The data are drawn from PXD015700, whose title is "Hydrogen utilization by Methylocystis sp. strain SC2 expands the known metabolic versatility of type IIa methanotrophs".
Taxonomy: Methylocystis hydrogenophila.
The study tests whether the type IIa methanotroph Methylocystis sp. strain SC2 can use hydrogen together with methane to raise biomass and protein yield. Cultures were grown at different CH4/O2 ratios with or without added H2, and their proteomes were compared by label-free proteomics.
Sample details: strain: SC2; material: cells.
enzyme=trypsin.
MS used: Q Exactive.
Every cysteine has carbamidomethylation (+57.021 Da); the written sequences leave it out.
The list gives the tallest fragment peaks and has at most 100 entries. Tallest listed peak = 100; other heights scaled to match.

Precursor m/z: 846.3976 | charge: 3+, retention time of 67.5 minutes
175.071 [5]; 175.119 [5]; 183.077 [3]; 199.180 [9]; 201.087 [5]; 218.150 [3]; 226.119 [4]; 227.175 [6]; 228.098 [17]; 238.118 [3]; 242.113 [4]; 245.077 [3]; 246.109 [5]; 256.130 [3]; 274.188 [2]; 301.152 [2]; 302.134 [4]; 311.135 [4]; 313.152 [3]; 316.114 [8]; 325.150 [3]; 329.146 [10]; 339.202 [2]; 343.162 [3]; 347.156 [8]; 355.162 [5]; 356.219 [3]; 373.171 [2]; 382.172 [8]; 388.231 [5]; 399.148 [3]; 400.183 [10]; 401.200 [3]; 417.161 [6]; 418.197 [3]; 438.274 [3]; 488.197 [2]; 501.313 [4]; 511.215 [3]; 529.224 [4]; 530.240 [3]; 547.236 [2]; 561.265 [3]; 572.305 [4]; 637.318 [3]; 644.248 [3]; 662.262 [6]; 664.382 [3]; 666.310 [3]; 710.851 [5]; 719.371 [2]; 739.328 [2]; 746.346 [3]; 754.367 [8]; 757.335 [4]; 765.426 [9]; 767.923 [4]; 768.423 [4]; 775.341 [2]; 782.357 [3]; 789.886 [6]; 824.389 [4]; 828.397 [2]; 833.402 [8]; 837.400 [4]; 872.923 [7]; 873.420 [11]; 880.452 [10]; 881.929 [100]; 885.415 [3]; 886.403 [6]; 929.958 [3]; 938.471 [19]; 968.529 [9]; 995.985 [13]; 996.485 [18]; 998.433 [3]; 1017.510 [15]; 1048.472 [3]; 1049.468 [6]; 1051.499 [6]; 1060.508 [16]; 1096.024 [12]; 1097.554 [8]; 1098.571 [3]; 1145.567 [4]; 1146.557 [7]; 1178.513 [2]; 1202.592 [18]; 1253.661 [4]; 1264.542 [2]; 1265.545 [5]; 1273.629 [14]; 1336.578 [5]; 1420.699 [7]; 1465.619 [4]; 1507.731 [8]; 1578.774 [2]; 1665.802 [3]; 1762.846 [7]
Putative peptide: SSATAEDLPSASFAGQHDTYLNVR
Reliability: almost certain
Measured neutral mass: 2536.171 Da
Labelled peaks:
| m/z | ion |
|---|---|
| 881.929 | y16(2+) |
| 938.471 | y17(2+) |
| 1202.592 | y10 |
| 996.485 | y18(2+) 13C |
| 228.098 | b3-H2O |
| 1060.508 | y19(2+) |
| 1017.510 | y8 |
| 1273.629 | y11 |
| 995.985 | y18(2+) |
| 1096.024 | y20(2+) |
| 873.420 | y16-NH3(2+) |
| 329.146 | b4-H2O |
| 400.183 | b5-H2O |
| 880.452 | y7 |
| 765.426 | y6 |
| 347.156 | b4 |
| 316.114 | int. AED |
| 754.367 | y13(2+) |
| 1507.731 | y13 |
| 833.402 | y15(2+) |
| 1762.846 | y16 |
| 872.923 | y16-H2O(2+) |
| 1146.557 | y21(2+) |
| 1420.699 | y12 |
| 789.886 | y14(2+) |
| 1051.499 | y19-H2O(2+) |
| 662.262 | b7 |
| 417.161 | int. TAED |
| 175.119 | y1 |
| 246.109 | b3 |
| 710.851 | y12(2+) |
| 175.071 | b2 |
| 388.231 | y3 |
| 201.087 | int. AE |
| 757.335 | b8-H2O |
| 824.389 | y15-H2O(2+) |
| 302.134 | int. TAE |
| 529.224 | b6-H2O |
| 1145.567 | y9 |
| 501.313 | y4 |
| 664.382 | y5 |
| 1665.802 | y15 |
| 637.318 | y11(2+) |
| 644.248 | b7-H2O |
| 418.197 | b5 |
| 343.162 | int. PSAS |
| 183.077 | int. AE-H2O |
| 238.118 | int. PSA-H2O |
| 245.077 | int. ED |
| 561.265 | int. PSASFA |
| 929.958 | y17-NH3(2+) |
| 256.130 | int. PSA |
| 775.341 | b8 |
| 1578.774 | y14 |
| 274.188 | y2 |
| 547.236 | b6 |
| 373.171 | int. ATAE |